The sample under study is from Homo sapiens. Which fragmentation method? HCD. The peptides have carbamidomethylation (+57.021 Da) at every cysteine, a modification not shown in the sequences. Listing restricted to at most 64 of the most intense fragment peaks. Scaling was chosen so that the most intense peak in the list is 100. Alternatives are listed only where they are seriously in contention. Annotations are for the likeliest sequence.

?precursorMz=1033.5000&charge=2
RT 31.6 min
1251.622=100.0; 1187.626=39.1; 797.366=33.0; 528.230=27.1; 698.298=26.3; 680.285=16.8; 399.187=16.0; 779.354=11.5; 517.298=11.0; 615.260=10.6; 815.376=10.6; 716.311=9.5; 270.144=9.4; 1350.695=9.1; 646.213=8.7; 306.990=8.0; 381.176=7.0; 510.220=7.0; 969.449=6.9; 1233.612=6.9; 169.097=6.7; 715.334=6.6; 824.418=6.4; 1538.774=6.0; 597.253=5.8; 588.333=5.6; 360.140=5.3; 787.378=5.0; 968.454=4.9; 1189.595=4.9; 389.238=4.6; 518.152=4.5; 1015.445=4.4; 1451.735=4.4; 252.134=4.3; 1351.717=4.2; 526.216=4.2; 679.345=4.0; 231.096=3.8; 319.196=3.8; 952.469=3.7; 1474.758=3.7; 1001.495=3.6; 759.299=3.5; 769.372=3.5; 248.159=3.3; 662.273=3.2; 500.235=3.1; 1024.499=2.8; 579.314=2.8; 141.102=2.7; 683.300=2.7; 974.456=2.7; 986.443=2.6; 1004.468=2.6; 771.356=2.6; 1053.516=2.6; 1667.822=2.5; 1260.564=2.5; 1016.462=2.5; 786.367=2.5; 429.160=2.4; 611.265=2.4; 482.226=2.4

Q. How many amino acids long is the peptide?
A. 20 residues long.

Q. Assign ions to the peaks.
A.
a2 141.102
b2 169.097
int TE 231.096
y2 248.159
b3-H2O 252.134
b3 270.144
y3 319.196
int TEE 360.140
b4-H2O 381.176
b4 399.187
a5 500.235
b5-H2O 510.220
b5 528.230
y5 579.314
b6-H2O 597.253
b6 615.260
b7-H2O 698.298
b7 716.311
a8 787.378
b8-H2O 797.366
b8 815.376
y8 824.418
y9 952.469
precursor-CH4SO++ 1001.495
precursor-H2O++ 1024.499
y10 1053.516
y12-CH4SO 1187.626
y12-H2O 1233.612
y12 1251.622
y13 1350.695
y14 1451.735
y15 1538.774
y16 1667.822

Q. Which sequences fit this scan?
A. PATEESTVPTTQSSAM(ox)LATK
Probability correct: 0.99

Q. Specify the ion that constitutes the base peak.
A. Identity of m/z 1251.622: y12 - the last 12 residues (PTTQSSAMLATK), charge 1+.

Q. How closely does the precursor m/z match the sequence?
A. Expected m/z 1033.5015; deviation -1.5 ppm.

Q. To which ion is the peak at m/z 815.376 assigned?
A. The ion b8 accounts for m/z 815.376: the first 8 residues (PATEESTV), charge 1+.